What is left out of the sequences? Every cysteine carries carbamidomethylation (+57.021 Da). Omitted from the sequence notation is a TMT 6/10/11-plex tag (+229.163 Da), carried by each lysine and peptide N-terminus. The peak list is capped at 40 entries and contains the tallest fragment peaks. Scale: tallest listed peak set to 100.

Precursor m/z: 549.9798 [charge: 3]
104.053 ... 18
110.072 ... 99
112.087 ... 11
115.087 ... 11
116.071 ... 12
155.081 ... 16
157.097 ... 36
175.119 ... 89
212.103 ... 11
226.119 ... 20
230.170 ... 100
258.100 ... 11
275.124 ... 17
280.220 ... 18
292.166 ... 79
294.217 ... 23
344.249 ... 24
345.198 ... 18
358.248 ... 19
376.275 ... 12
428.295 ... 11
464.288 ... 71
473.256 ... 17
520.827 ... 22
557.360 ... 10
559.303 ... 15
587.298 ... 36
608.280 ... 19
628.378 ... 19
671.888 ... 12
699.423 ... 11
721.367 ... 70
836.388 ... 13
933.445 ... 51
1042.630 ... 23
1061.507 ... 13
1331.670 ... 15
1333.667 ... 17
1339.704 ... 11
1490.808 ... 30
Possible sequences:
1. KQPDITNSMR (0.99)
Molecular formula: C64[13C]8H124N18[15N]2O21S
Monoisotopic mass: 1646.9180 Da
Mass error: -0.2 ppm
Intensity explained: 49%
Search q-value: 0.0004
Source protein: Cyclin-A2 (CCNA2, P20248)
Organism: Homo sapiens
Measured neutral mass: 1646.918 Da
Residues the ladder does not order: T6-N7
Assignments: 104.05 (Imm-M) | 112.09 (Imm-R-NH3) | 175.12 (y1) | 230.17 (cleaved tag) | 294.22 (b1++) | 358.25 (b2++) | 464.29 (b4++) | 520.83 (b5++) | 608.28 (y5) | 628.38 (b7++) | 671.89 (b8++) | 721.37 (y6) | 836.39 (y7) | 933.45 (y8) | 1061.51 (y9)

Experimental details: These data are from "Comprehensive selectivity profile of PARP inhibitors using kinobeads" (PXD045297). The sample analysed here came from Homo sapiens. Experimental condition: material: lysate mix of HEK293, K-562, HepG2 cells and placenta; method: kinobeads pull-down, TMT labelled. Protease: trypsin.